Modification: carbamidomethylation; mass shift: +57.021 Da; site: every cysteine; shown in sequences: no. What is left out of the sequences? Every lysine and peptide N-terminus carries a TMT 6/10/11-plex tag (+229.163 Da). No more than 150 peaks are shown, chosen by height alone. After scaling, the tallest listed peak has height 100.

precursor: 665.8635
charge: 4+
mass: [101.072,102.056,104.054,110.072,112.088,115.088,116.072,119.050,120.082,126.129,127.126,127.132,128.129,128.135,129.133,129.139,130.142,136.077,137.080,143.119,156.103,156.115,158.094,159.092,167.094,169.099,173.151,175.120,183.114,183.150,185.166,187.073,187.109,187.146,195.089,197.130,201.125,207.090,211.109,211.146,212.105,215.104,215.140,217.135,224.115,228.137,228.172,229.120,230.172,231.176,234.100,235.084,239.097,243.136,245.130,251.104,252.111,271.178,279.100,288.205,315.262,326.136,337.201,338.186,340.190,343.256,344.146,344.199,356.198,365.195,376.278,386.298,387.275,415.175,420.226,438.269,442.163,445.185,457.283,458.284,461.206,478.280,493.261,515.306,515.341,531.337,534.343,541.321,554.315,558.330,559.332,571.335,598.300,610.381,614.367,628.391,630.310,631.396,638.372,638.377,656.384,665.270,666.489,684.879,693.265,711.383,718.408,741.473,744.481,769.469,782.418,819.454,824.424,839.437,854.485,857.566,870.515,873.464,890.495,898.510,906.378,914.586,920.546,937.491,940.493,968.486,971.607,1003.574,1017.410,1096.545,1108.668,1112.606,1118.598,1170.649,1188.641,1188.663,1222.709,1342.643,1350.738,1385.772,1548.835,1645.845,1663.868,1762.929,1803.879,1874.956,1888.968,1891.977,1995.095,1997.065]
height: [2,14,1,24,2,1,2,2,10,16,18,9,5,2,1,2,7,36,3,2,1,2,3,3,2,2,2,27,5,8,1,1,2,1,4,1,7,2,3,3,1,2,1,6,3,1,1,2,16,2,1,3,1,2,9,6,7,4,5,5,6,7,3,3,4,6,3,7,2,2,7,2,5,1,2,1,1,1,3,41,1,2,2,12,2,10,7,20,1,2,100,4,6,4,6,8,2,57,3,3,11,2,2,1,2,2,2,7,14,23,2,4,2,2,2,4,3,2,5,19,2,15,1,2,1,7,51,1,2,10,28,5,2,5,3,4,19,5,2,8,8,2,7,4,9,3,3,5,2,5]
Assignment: IDTPIEVDYYNHGGILPFVLR (firm)
Modifications: only the fixed ones
Chemical formula: C122[13C]4H191N28[15N]O34
Theoretical neutral mass: 2659.4213 Da
Error: +1.4 ppm
From protein: Aconitate hydratase (acnA, Q0K8F1)
Residues: 876-896
Organism: Cupriavidus necator
Observed mass: 2659.425 Da
Residues whose order the peaks leave open: none
What each peak is:
  102.056 imm. E
  110.072 imm. H
  112.088 imm. R-NH3
  120.082 imm. F
  126.129 reporter ion
  127.126 reporter ion
  127.132 reporter ion
  128.129 reporter ion
  128.135 reporter ion
  129.133 reporter ion
  129.139 reporter ion
  130.142 reporter ion
  136.077 imm. Y
  137.080 imm. Y M+1
  158.094 y1-NH3
  167.094 internal HG-CO
  175.120 y1
  183.150 internal PI-CO
  187.109 internal VD-CO
  195.089 internal HG
  201.125 internal EV-CO
  211.109 internal EV-H2O
  211.146 internal PI
  215.104 internal VD
  215.140 internal IE-CO
  217.135 internal PF-CO
  224.115 internal NH-CO
  228.137 internal GGI
  229.120 internal EV
  230.172 tag ion
  231.176 tag ion M+1
  243.136 internal IE
  245.130 internal PF
  251.104 internal DY-CO
  252.111 internal NH
  271.178 y2-NH3
  279.100 internal DY
  288.205 y2
  315.262 a1
  326.136 internal EVD-H2O
  340.190 internal PIE
  343.256 b1
  344.146 internal EVD
  344.199 internal PFV
  365.195 internal HGGI
  387.275 y3
  415.175 internal YNH
  442.163 internal DYY
  457.283 internal LPFV
  458.284 b2
  531.337 a3
  534.343 y4
  541.321 b3-H2O
  559.332 b3
  614.367 y5-NH3
  628.391 a4
  631.396 y5
  638.372 b4-H2O
  656.384 b4
  684.879 y12-NH3++
  741.473 a5
  744.481 y6
  769.469 b5
  857.566 y7
  870.515 a6
  873.464 y15-NH3++
  898.510 b6
  914.586 y8
  937.491 y16-H2O++
  971.607 y9
  1108.668 y10
  1112.606 b8
  1222.709 y11
  1385.772 y12
  1548.835 y13
  1645.845 y14-H2O
  1663.868 y14
  1762.929 y15
  1803.879 b14
  1874.956 y16-NH3
  1891.977 y16

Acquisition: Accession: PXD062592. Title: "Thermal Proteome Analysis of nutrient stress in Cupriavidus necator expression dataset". The sample was prepared from Cupriavidus necator H16. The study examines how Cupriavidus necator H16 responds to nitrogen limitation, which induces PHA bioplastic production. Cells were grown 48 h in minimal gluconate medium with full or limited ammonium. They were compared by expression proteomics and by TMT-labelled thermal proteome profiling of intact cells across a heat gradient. Sample conditions: strain: H16; material: cells. Protease: trypsin. Instrument | Q Exactive. Fragment peaks have been charge-reduced to 1+ wherever their charge could be determined.